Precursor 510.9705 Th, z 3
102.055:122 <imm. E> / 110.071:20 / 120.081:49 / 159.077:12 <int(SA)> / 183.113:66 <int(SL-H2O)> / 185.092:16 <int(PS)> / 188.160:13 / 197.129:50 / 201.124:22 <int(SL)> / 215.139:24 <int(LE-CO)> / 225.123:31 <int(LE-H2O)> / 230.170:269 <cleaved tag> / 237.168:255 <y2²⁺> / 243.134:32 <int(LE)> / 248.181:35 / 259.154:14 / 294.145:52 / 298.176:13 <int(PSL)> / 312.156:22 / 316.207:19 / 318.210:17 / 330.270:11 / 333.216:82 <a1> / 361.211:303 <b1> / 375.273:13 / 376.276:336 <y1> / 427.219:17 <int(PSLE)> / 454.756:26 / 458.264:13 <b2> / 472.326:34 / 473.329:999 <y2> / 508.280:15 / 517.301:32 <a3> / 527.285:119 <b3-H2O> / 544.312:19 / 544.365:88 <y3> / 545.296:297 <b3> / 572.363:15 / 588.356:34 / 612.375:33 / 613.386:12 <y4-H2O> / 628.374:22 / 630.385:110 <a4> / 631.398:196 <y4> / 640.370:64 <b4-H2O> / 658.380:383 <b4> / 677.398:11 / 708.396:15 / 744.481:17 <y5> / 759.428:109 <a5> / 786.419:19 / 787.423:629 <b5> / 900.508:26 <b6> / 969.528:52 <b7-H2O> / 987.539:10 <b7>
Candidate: (+229.16)-MPSLEISAPK(+229.16), probability 0.99
Calculated monoisotopic mass: 1529.8893 Da
Mass error: +0.2 ppm
Source protein: Neuroblast differentiation-associated protein AHNAK (AHNAK, Q09666)
Residues: 4906-4915
Residues whose order the peaks leave open: none

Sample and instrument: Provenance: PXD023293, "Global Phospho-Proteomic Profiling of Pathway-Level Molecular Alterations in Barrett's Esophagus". Sample: Homo sapiens. Experimental condition: material: esophageal biopsy; multiplexed: Barrett's esophagus, paired adjacent normal and non-Barrett's control biopsies. Digestion: trypsin. The measurements were made on Q Exactive HF-X. The software merged each recognised isotope cluster into one peak at charge 1.